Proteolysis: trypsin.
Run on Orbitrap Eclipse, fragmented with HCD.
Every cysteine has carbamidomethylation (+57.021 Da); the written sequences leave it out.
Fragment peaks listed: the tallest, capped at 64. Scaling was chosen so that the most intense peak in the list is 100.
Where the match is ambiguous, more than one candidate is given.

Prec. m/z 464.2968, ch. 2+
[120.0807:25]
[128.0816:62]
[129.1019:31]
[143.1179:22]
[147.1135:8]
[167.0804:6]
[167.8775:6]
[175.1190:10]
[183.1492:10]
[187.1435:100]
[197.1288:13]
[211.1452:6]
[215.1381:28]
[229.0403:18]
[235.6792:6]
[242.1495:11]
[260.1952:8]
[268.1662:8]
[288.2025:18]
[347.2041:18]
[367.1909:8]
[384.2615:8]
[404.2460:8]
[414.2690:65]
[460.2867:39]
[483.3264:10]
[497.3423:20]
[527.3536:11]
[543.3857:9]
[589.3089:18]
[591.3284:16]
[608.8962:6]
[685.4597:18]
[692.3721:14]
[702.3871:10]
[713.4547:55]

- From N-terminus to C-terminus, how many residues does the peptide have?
  The peptide is 9 residues long.

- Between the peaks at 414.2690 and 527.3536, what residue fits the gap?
  gap=113.0846; residue=leucine or isoleucine (L/I); residue mass=113.0841

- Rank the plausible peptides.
  TISVIPGLK
Posterior probability: 99%
Not ruled out: none in contention

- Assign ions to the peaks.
  187.1435,a(2)
414.2690,y(4)
713.4547,y(7)
129.1019,y(1)-18
215.1381,b(2)
197.1288,b(2)-18
527.3536,y(5)
268.1662,internal IPG
147.1135,y(1)
260.1952,y(2)
Probable second peptide in the scan: LKGAILTTMLATR, charge 3, m/z 463.61; its peaks: y(1) 175.1190, y(3) 347.2041, y(4) 460.2867, b(5) 483.3264, y(5) 591.3284, y(6) 692.3721